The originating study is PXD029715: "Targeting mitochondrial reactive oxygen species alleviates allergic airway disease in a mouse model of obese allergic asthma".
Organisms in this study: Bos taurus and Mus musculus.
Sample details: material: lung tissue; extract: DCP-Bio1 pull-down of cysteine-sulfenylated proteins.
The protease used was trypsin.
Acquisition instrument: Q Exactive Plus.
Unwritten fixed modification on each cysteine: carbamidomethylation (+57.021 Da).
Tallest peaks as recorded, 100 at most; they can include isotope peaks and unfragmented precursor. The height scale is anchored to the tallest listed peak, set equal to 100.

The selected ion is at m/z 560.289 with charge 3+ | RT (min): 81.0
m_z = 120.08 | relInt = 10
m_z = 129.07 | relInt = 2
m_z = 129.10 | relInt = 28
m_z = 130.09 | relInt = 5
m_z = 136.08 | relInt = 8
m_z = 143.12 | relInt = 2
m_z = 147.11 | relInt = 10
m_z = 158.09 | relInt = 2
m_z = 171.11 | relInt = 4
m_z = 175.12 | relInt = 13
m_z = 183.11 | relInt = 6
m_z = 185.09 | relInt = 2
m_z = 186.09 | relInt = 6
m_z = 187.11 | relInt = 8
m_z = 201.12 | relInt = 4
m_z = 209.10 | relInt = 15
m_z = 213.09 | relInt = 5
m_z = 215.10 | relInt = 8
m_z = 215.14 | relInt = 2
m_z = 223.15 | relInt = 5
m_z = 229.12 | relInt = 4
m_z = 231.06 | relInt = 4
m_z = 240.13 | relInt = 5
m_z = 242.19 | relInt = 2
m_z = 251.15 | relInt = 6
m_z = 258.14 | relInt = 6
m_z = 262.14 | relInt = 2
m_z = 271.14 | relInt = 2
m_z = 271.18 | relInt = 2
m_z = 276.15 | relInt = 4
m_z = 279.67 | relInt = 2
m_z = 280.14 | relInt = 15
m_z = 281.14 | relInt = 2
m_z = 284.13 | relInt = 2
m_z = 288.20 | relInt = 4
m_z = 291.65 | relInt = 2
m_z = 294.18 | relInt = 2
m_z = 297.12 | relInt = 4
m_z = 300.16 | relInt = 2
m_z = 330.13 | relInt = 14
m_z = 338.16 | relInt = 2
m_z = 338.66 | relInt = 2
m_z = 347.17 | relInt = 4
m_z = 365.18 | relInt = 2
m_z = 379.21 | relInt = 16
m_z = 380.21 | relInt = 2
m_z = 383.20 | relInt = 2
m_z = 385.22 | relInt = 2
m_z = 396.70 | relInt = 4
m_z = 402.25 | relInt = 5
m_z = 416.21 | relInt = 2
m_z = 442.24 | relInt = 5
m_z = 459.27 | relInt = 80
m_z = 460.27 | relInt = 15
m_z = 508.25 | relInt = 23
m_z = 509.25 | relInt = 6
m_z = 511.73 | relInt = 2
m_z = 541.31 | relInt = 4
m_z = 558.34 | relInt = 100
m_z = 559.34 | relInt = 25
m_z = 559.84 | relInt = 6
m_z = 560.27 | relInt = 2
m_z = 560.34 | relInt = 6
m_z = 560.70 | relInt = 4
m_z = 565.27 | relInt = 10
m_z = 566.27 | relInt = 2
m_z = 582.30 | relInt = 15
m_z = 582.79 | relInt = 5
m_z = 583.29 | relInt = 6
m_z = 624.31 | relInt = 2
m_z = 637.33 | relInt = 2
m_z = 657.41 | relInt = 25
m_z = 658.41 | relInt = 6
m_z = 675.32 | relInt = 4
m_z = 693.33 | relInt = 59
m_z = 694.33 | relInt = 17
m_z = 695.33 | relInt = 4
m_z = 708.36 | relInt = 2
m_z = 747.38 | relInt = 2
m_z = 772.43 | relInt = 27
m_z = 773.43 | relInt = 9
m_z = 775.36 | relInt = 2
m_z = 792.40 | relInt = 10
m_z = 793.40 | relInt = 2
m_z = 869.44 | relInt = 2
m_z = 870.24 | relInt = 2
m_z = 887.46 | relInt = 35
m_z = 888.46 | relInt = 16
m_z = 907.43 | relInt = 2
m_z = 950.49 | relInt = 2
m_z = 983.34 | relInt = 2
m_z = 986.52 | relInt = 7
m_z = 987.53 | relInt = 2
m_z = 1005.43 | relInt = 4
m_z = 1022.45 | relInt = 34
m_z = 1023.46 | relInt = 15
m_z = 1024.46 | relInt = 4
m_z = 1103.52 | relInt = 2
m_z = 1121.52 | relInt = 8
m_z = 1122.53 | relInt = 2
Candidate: AHAVEGQVDDVVGNLR
Confidence: high, 99%
Molecular formula: C70H115N23O25
Monoisotopic mass: 1677.8434 Da
Explained intensity: 80%
Bonds covered: 14 of 15
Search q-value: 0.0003
Observed mass: 1677.845 Da
Annotation: 175.12 is y1, 288.20 is y2, 402.25 is y3, 459.27 is y4, 558.34 is y5, 279.67 is y5++, 657.41 is y6, 772.43 is y7, 887.46 is y8, 986.52 is y9, 209.10 is b2, 280.14 is b3, 379.21 is b4, 508.25 is b5, 565.27 is b6, 693.33 is b7, 347.17 is b7++, 792.40 is b8, 396.70 is b8++, 907.43 is b9, 1022.45 is b10, 511.73 is b10++, 1121.52 is b11, 158.09 is y1-NH3, 271.18 is y2-NH3, 385.22 is y3-NH3, 442.24 is y4-NH3, 541.31 is y5-NH3, 675.32 is b7-H2O, 338.16 is b7-H2O++, 338.66 is b7-NH3++, 1005.43 is b10-NH3, 1103.52 is b11-H2O, 143.12 is int. AV-CO, 171.11 is int. AV, 186.09 is int. GQ, 187.11 is int. VD-CO, 201.12 is int. VE-CO, 215.10 is int. VD, 229.12 is int. VE, 231.06 is int. DD, 271.14 is int. VGN, 300.16 is int. AVE, 330.13 is int. VDD, 281.14 is b3 isotope, 380.21 is b4 isotope, 460.27 is y4 isotope, 509.25 is b5 isotope, 559.34 is y5 isotope, 560.34 is y5 2nd isotope, 566.27 is b6 isotope, 658.41 is y6 isotope, 694.33 is b7 isotope, 695.33 is b7 2nd isotope, 773.43 is y7 isotope, 793.40 is b8 isotope, 888.46 is y8 isotope, 987.53 is y9 isotope, 1023.46 is b10 isotope, 1024.46 is b10 2nd isotope, 1122.53 is b11 isotope